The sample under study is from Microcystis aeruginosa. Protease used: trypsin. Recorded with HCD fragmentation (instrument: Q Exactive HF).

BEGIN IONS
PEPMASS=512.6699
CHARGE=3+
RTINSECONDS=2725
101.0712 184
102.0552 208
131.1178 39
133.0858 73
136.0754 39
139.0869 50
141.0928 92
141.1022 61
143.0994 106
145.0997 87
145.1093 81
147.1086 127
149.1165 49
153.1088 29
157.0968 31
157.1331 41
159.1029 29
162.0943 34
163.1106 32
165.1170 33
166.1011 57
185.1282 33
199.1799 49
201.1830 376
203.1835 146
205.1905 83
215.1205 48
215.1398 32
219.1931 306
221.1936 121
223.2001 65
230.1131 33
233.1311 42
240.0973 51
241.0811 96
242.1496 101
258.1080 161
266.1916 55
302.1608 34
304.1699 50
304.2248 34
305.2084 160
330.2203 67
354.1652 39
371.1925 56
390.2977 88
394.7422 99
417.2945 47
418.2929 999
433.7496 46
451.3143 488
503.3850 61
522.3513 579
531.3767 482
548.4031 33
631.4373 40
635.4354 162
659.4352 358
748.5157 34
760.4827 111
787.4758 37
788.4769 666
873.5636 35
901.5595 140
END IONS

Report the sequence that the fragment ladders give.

Converting the precursor at m/z 512.6699 (3+) to neutral mass gives 1534.988 Da.

y fragments, read from the C-terminus, starting with one water and one proton (19.018):
y1 451.3143: +432.2965 = K(+304.21)
y2 522.3513: +71.0370 = A
y3 635.4354: +113.0841 = L/I
y4 748.5157: +113.0803 = L/I
Step from the final y ion to the whole peptide (MH+): 787.48 = residues left unassigned

b series read N-terminus first; origin at a proton (1.007):
b1 418.2929: +417.2856 = L/I with the terminal +304.21
b2 531.3767: +113.0838 = L/I
b3 659.4352: +128.0585 = Q
b4 788.4769: +129.0417 = E
b5 901.5595: +113.0826 = L/I
From the last b ion to the whole peptide (MH+ - H2O): 616.43 = residues left unassigned

The spectrum matches (itraq8)-LLQELLAK(itraq8), whose calculated mass is 1534.991 Da. The steps do not tell L from I, so the letters chosen there are not shown by the ladders.

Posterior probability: 0.99
Fragment matches: y1 (451.3143), y2 (522.3513), y3 (635.4354), y4 (748.5157), b1 (418.2929), b2 (531.3767), b3 (659.4352), b4 (788.4769), b5 (901.5595), a1 (390.2977), a2 (503.3850), a3 (631.4373), a4 (760.4827), a5 (873.5636), int LA-CO (157.1331), int LA (185.1282), int QE-CO (230.1131), int QE-H2O (240.0973), int LQ (242.1496), int QE (258.1080), int LQE (371.1925), immonium Q (101.0712), immonium E (102.0552), cleaved tag (305.2084)